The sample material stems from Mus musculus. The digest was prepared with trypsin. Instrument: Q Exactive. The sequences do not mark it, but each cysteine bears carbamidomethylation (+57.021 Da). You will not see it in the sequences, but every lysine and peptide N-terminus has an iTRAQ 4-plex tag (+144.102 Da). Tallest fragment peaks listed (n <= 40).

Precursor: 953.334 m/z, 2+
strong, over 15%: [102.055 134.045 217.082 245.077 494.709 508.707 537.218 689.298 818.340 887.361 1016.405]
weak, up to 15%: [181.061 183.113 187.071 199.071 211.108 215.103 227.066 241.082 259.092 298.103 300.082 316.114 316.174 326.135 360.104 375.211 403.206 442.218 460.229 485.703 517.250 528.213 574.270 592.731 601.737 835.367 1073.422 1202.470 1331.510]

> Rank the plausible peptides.
GGGSGGGDES(+79.97)EGEEVDED (confident, 99%)

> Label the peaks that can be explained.
  245.08 y2-H2O
  689.30 b8
  102.06 Imm-E
  1016.41 b11-H3PO4
  887.36 b10-H3PO4
  818.34 b9
  134.05 y1
  187.07 internal EG
  517.25 b6
  1202.47 b13-H3PO4
  574.27 b7
  403.21 b4
  460.23 b5
  215.10 internal VD
  1331.51 b14-H3PO4
  316.11 internal EGE
  259.09 internal EE
  360.10 y3-H2O
  316.17 b3
  298.10 internal EGE-H2O
  375.21 a4
  1073.42 b12-H3PO4
  442.22 b5-H2O
  241.08 internal EE-H2O

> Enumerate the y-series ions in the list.
y1.

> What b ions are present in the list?
b3, b4, b5, b6, b7, b8 and b9.

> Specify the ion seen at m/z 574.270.
The ion at m/z 574.270 is b7, corresponding to the first 7 residues (GGGSGGG), charge 1+.